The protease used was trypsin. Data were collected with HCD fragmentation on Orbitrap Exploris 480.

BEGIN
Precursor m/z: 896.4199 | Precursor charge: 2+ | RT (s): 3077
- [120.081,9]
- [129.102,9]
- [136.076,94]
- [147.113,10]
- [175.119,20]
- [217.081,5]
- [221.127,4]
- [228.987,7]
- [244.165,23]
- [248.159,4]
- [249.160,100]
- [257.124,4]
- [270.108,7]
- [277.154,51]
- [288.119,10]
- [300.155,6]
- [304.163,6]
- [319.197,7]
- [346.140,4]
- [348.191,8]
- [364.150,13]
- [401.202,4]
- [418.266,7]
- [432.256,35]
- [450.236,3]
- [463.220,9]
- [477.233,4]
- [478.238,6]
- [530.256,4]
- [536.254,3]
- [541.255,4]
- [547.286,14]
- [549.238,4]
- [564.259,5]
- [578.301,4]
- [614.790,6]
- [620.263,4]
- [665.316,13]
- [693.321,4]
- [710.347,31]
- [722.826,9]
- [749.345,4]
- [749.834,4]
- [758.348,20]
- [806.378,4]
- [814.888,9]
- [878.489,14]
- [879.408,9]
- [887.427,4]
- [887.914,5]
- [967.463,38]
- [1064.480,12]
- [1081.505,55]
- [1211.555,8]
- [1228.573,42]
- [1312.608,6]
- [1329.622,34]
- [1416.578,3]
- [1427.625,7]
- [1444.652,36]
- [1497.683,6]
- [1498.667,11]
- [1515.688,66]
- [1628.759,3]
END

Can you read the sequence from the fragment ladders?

The precursor ion (m/z 896.4199, charge 2+) has a neutral mass of 1790.825 Da.

y fragments, read from the C-terminus, starting with one water and one proton (19.018):
y1 175.119: +156.101 = R
y2 304.163: +129.044 = E
y3 432.256: +128.093 = K
y4 547.286: +115.030 = D
y5 710.347: +163.061 = Y
y7 967.463: +257.116 = a gap that may be A + W, or E + Q (this step gives no order)
y8 1081.505: +114.042 = N
y9 1228.573: +147.068 = F
y10 1329.622: +101.049 = T
y11 1444.652: +115.030 = D
y12 1515.688: +71.036 = A
y13 1628.759: +113.071 = L/I
Subtract the last y ion from the whole peptide (MH+): 163.07 = Y

b series, read from the N-terminus, beginning at a proton (1.007):
b2 277.154: +276.147 = a gap that may be L/I + Y (this step gives no order)
b3 348.191: +71.037 = A
b4 463.220: +115.029 = D

What the steps support is YLADTFN[257.116 Da]YDKER; they leave the rest open. Each L may be isoleucine.

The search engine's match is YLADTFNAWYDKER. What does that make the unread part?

The gap of 257.116 is AW, calculated 257.116.
Total: 1790.826 Da calculated, 1790.825 Da from the precursor.

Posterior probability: 0.99
Ions assigned:
249.160 → a2+
136.076 → imm. Y
1515.688 → y12+
1081.505 → y8+
277.154 → b2+
1228.573 → y9+
967.463 → y7+
1444.652 → y11+
432.256 → y3+
1329.622 → y10+
710.347 → y5+
175.119 → y1+
758.348 → y12++
547.286 → y4+
364.150 → internal DTF
665.316 → y10++
1064.480 → b9-H2O+
1498.667 → y12-NH3+
288.119 → internal ADT
722.826 → y11++
463.220 → b4+
120.081 → imm. F
814.888 → y13++
1211.555 → y9-NH3+
348.191 → b3+
1427.625 → y11-NH3+
270.108 → internal ADT-H2O
614.790 → y9++
300.155 → internal LAD
304.163 → y2+
1497.683 → y12-H2O+
887.914 → parent-NH3++
217.081 → internal DT
693.321 → b6-H2O+
530.256 → y4-NH3+
749.834 → y12-NH3++
541.255 → y8++
346.140 → internal DTF-H2O
806.378 → y13-NH3++
749.345 → y12-H2O++
401.202 → internal LADT
1628.759 → y13+